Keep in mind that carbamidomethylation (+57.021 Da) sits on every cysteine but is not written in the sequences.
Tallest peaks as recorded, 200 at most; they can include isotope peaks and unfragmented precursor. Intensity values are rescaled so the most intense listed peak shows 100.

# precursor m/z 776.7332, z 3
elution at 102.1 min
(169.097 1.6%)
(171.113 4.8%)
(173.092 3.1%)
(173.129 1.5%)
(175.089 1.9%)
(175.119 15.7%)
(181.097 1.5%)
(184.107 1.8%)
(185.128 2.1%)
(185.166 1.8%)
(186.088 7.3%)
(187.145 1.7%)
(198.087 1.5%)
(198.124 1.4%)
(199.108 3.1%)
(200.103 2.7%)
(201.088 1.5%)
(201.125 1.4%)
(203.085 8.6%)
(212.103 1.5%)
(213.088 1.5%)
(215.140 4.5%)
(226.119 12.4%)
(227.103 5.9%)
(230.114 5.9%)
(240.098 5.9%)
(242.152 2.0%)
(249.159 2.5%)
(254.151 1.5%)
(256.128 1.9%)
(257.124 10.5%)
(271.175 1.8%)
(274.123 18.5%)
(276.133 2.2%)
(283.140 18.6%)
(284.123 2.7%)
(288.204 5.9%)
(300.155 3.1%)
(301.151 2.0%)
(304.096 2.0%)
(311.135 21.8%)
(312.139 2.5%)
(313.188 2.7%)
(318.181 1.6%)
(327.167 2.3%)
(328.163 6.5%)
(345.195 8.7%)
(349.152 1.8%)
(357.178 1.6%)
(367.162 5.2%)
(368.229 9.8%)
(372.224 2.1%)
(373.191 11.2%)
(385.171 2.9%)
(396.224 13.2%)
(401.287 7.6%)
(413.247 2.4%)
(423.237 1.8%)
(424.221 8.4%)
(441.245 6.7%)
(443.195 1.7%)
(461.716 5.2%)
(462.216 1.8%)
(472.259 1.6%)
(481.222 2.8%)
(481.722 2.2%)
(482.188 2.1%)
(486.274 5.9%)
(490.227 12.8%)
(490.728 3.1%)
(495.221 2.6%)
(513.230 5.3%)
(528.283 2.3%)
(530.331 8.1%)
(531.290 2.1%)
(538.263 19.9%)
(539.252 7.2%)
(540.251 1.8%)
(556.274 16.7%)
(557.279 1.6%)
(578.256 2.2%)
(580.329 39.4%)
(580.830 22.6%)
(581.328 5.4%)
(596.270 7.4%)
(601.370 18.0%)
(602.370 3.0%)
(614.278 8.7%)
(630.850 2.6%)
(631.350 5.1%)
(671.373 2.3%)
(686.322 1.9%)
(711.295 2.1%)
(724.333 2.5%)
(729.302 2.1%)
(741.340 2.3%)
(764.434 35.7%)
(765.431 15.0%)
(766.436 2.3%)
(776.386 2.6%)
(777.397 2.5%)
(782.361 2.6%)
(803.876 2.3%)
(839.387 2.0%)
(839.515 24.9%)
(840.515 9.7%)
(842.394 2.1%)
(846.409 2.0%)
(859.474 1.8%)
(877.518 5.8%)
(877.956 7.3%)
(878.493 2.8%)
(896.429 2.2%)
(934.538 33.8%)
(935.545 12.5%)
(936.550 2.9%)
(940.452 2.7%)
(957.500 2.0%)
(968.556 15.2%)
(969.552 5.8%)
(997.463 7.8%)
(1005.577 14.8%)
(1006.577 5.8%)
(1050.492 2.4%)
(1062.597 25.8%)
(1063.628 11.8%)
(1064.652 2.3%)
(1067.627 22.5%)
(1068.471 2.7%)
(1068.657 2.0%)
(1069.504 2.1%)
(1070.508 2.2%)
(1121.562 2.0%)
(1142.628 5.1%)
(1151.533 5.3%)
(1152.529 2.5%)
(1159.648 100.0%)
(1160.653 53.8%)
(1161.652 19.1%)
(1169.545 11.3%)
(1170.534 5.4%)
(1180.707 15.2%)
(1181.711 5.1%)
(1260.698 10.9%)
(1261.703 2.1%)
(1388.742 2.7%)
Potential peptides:
* QGAALDPEGTGATPGAGLYAELLR (confident)
PTMs: none
Error: +0.9 ppm
Intensity explained: 68%
Backbone bonds with an ion: 19 of 23
Residues whose order the peaks leave open: Q1-G2, P7-G9, T10-G11
Fragment annotation: int GL = 171.113, int AT = 173.092, y1 = 175.119, int TP-H2O = 181.097, int AL = 185.128, b2 = 186.088, int TP = 199.108, int GAA = 200.103, int AE = 201.088, int TGA-H2O = 212.103, int DP = 213.088, int PGA = 226.119, int PE = 227.103, int TGA = 230.114, b3-NH3 = 240.098, int AGL = 242.152, int TPG = 256.128, b3 = 257.124, y2-NH3 = 271.175, int PGAG = 283.140, int PEG = 284.123, y2 = 288.204, int ALD = 300.155, b4-NH3 = 311.135, b4-NH3 13C = 312.139, int GAAL = 313.188, int GATP = 327.167, b4 = 328.163, int PEGT = 385.171, int PGAGL = 396.224, y3 = 401.287, b5-H2O = 423.237, b5-NH3 = 424.221, b5 = 441.245, int PEGTGA = 513.230, a6 = 528.283, y4 = 530.331, b6-H2O = 538.263, b6-NH3 = 539.252, b6-NH3 13C = 540.251, b6 = 556.274, b6 13C = 557.279, y11++ = 580.329, y11++ 13C = 580.830, y11++ 13C2 = 581.328, y5 = 601.370, y5 13C = 602.370, y12++ = 630.850, y6 = 764.434, y6 13C = 765.431, y6 13C2 = 766.436, b9 = 839.387, y7 = 877.518, y18-H2O++ = 877.956, y8 = 934.538, y8 13C = 935.545, y8 13C2 = 936.550, b11 = 997.463, y9 = 1005.577, y9 13C = 1006.577, b12-H2O = 1050.492, y10 = 1062.597, y11-NH3 = 1142.628, b13-H2O = 1151.533, b13-H2O 13C = 1152.529, y11 = 1159.648, y11 13C = 1160.653, y11 13C2 = 1161.652, b13 = 1169.545, y12 = 1260.698, y12 13C = 1261.703

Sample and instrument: The sample was prepared from Paracoccus denitrificans PD1222. Conditions of this sample: strain: PD1222; material: cells; time: mid-exponential phase; extract: SDS lysate, tryptic peptides (SP3). The protein sample was treated with trypsin for digestion. The instrument in this experiment was Q Exactive.